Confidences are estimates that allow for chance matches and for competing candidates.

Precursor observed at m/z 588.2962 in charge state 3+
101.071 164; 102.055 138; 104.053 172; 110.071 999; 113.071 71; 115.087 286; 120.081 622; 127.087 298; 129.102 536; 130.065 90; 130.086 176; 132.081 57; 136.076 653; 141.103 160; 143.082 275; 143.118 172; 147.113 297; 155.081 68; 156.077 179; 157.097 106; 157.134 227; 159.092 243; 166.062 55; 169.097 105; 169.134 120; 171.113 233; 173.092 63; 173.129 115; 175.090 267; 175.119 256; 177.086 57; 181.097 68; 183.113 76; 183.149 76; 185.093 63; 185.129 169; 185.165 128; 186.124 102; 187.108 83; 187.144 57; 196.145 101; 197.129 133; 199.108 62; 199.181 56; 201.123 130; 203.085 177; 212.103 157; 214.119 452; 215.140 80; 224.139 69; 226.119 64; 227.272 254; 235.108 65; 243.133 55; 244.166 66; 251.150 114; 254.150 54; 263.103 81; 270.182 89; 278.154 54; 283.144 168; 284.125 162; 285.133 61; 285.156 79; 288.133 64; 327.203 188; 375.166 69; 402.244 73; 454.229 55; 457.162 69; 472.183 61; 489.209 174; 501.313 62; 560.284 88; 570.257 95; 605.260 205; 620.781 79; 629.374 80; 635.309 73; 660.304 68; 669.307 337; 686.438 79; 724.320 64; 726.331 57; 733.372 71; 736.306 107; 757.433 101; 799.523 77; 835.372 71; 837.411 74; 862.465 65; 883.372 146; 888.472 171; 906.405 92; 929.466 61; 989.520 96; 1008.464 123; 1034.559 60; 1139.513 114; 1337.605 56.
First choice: (carb)-VALVPTMGNLHDGHMK
Posterior probability: 85%
Not ruled out: -
Modified residues: carbamylation on the N-terminus
Chemical formula: C75H123N23O22S2
Monoisotopic mass: 1761.8654 Da
Error: +0.8 ppm
Cleavages seen: 11 of 15
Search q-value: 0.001
Order not fixed by the main ion series: G8-N9, H11-H14
Explained peaks: imm(M) at 104.053 | imm(H) at 110.071 | a1 at 115.087 | y1-H2O at 129.102 | y1-NH3 at 130.086 | b1 at 143.082 | y1 at 147.113 | a2 at 186.124 | b2 at 214.119 | y2 at 278.154 | internal GNL at 285.156 | b3 at 327.203 | y10²⁺ at 570.257 | y11²⁺ at 620.781 | y12-H2O²⁺ at 660.304 | y12²⁺ at 669.307 | y6 at 724.320 | y7 at 837.411 | y9 at 1008.464 | y10 at 1139.513 | y12 at 1337.605

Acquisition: Proteins were subjected to digestion with trypsin. Frag. method: HCD.